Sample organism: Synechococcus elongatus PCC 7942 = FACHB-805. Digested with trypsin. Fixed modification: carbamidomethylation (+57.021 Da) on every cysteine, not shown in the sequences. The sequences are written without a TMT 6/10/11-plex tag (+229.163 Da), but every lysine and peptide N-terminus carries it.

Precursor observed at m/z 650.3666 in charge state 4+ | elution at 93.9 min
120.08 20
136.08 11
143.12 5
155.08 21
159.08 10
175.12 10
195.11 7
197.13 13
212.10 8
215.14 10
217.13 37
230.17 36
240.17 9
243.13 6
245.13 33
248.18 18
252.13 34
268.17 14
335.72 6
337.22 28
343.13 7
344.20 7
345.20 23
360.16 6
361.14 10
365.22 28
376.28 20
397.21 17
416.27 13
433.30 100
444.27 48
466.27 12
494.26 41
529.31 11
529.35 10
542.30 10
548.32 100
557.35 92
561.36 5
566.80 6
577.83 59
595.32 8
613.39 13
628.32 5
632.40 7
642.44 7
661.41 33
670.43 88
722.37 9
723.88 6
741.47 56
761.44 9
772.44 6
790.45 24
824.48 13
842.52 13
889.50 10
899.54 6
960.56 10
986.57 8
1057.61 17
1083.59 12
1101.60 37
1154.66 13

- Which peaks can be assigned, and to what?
  120.08,imm(F)
155.08,int PG
159.08,int TG
195.11,int PP
197.13,int VP
215.14,int IE-CO
217.13,int PF-CO
230.17,tag ion
243.13,int IE
245.13,int PF
252.13,int PPG
268.17,int PGI
344.20,int PFV
345.20,b_1
360.16,int DPF
361.14,int TGSD
365.22,int PPGI
376.28,y_1
397.21,int PGIE
416.27,a_2
433.30,y_2
444.27,b_2
494.26,int PPGIE
529.31,y_8++
529.35,a_3
548.32,y_3
557.35,b_3
577.83,y_9++
595.32,int PFVPPG
642.44,a_4
661.41,y_4
670.43,b_4
741.47,b_5
772.44,y_5-H2O
790.45,y_5
842.52,b_6
899.54,b_7
960.56,y_7
986.57,b_8
1057.61,y_8
1083.59,b_9-H2O
1101.60,b_9
1154.66,y_9

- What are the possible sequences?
  DVILATGSDPFVPPGIEIDGK [confident]

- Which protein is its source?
  Dihydrolipoyl dehydrogenase (Synpcc7942_1198, Q31NZ1), residues 143 to 163 (shared; other genes: 2).